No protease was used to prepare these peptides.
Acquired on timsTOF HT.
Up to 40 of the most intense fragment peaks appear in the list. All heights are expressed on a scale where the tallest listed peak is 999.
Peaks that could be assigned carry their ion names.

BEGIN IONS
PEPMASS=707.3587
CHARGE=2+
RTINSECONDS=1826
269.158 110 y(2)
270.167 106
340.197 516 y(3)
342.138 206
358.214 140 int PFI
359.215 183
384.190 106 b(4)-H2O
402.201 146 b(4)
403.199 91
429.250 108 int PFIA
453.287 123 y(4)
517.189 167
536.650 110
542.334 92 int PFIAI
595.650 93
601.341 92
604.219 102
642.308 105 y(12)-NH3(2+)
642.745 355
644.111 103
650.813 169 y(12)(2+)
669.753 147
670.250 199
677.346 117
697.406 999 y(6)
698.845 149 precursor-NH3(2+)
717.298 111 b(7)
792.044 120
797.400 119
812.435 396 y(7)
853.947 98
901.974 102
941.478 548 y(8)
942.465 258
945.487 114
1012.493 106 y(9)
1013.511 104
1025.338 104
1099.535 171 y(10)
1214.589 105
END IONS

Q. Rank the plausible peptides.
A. ISNSAEDPFIAIH (confidence 0.99)

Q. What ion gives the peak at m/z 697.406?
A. That peak, m/z 697.406, is y(6): the last 6 residues (PFIAIH), charge 1+.

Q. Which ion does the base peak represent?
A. The peak at m/z 697.406 is the ion y(6), which here means the last 6 residues (PFIAIH), charge 1+.

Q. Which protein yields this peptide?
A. Alpha-amylase 1 (Amy1, P00687), residues 494 to 506 (not unique: other genes encoding it, 3).